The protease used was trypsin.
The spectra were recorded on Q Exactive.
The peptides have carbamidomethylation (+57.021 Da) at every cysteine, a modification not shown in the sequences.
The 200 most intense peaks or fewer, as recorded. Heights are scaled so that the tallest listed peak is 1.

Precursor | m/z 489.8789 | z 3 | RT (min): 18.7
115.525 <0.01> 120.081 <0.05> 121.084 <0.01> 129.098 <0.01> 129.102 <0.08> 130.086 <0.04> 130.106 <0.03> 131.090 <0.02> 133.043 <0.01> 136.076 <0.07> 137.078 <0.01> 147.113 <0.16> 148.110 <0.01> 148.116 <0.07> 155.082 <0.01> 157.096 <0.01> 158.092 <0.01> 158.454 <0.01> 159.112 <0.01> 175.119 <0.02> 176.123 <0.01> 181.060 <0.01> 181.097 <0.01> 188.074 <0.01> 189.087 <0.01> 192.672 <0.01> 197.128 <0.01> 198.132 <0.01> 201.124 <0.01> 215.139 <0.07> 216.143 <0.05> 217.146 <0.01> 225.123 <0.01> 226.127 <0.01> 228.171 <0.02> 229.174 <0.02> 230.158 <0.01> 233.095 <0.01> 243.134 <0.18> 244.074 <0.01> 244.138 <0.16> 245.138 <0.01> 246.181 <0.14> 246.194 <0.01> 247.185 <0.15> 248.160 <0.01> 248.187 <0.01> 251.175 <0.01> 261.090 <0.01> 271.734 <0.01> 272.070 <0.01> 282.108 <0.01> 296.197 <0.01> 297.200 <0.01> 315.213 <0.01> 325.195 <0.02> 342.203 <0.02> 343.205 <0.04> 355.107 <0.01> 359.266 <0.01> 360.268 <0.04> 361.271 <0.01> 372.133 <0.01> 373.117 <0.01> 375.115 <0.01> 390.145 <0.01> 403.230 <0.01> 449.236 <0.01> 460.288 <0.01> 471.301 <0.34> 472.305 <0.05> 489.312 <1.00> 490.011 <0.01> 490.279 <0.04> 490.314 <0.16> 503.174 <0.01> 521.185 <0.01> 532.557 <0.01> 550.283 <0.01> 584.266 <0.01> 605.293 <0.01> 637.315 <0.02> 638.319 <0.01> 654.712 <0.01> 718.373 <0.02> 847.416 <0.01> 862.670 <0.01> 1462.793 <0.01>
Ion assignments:
147.113	y1
248.160	y2
449.236	y4
225.123	y4++
550.283	y5
637.315	y6
390.145	b3
521.185	b4
129.102	y1-H2O
130.086	y1-NH3
272.070	b2-NH3
372.133	b3-H2O
373.117	b3-NH3
503.174	b4-H2O
120.081	F immonium
133.043	C(cam) immonium
136.076	Y immonium
121.084	F immonium M+1
137.078	Y immonium M+1
638.319	y6 M+1
Hits:
1. QCTMFYSTSNTK (prob. 99%)
PTMs: only the fixed ones
Molecular formula: C61H94N16O22S2
Monoisotopic mass: 1466.6170 Da
Mass error: -1.4 ppm
Intensity explained: 15%
Backbone bonds with an ion: 7 of 11
Neutral mass: 1466.615 Da
Order not fixed by the main ion series: Q1-T3, F5-Y6, S9-N10
Likely co-fragmented peptide: MELSDEVR, charge 2, m/z 489.73; its peaks: y1 175.119, b2 261.090, y3 403.230, y5 605.293, y6 718.373, y7 847.416